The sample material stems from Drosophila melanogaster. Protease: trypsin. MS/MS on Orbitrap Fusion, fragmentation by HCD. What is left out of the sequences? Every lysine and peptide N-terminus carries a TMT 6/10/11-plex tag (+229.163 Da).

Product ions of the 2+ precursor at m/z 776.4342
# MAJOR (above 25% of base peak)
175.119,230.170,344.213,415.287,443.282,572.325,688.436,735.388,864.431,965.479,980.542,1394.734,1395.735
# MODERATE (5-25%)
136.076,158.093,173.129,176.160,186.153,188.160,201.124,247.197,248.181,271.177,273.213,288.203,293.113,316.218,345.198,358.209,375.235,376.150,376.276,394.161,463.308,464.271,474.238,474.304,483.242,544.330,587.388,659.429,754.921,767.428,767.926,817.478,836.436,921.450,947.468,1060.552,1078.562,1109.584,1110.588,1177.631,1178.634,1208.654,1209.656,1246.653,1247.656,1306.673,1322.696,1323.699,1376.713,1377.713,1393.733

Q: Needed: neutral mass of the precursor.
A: With 1.00728 as the proton mass, (m/z − 1.00728) × 2 = 1550.854 Da.

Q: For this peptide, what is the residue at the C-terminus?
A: Arginine, symbol R.

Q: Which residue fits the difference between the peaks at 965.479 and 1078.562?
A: The residue matching the gap of 113.083 is leucine or isoleucine (L/I), residue mass 113.084.

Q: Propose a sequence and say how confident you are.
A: NVEYETLVSIR - 99%

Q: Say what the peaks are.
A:
136.08  imm Y
158.09  y1-NH3+
173.13  internal SI-CO
175.12  y1+
201.12  internal SI
230.17  tag ion
271.18  y2-NH3+
288.20  y2+
293.11  internal EY
316.22  a1+
344.21  b1+
358.21  y3-NH3+
375.24  y3+
376.15  internal YET-H2O
394.16  internal YET
415.29  a2+
443.28  b2+
474.30  y4+
544.33  a3+
572.33  b3+
587.39  y5+
688.44  y6+
735.39  b4+
767.43  p-H2O++
767.93  p-NH3++
817.48  y7+
836.44  a5+
864.43  b5+
947.47  b6-H2O+
965.48  b6+
980.54  y8+
1060.55  b7-H2O+
1078.56  b7+
1109.58  y9+
1110.59  y9+ iso1
1177.63  b8+
1178.63  b8+ iso1
1208.65  y10+
1209.66  y10+ iso1
1246.65  b9-H2O+
1247.66  b9-H2O+ iso1

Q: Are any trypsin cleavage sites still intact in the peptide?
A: Count: 0.